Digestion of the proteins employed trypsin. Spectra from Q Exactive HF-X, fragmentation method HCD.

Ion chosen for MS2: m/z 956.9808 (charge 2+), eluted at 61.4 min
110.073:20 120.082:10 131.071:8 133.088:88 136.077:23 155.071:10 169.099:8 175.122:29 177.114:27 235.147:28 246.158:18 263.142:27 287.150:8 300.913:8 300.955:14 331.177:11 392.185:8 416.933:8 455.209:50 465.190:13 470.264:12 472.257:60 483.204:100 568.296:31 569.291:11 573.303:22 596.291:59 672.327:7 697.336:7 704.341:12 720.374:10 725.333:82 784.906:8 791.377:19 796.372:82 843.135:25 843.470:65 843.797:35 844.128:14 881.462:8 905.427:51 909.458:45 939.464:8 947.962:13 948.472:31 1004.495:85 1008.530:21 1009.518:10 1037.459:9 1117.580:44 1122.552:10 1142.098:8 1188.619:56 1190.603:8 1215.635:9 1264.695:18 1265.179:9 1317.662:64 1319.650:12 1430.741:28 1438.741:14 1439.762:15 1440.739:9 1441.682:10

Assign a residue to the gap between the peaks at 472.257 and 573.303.
Observed 101.046, residue mass 101.048, matched to threonine (T).

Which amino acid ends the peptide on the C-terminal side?
R, arginine.

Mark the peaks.
mz,ion
175.122,y1
472.257,y4
573.303,y5
704.341,y6
791.377,y7
905.427,y8
1004.495,y9
1117.580,y10
1188.619,y11
1317.662,y12
1430.741,y13
483.204,b4
596.291,b5
725.333,b6
796.372,b7
909.458,b8
1008.530,b9
1441.682,b13
465.190,b4-H2O
455.209,a4
568.296,a5
697.336,a6
881.462,a8
947.962,precursor-H2O++
948.472,precursor-NH3++
169.099,internal PA
110.073,H immonium
120.082,F immonium

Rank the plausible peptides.
  [Gln->pyro-Glu]-QFSHLEAIVNSMTPAER [99%]

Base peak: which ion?
The ion b4 accounts for m/z 483.204: the first 4 residues (QFSH), charge 1+.

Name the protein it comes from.
Signal recognition particle protein (ffh, A0AB35FXU4, Leuconostoc gelidum), residues 372 to 388; it is shared, with other genes numbering 1.

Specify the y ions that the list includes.
y1, y4, y5, y6, y7, y8, y9, y10, y11, y12 and y13.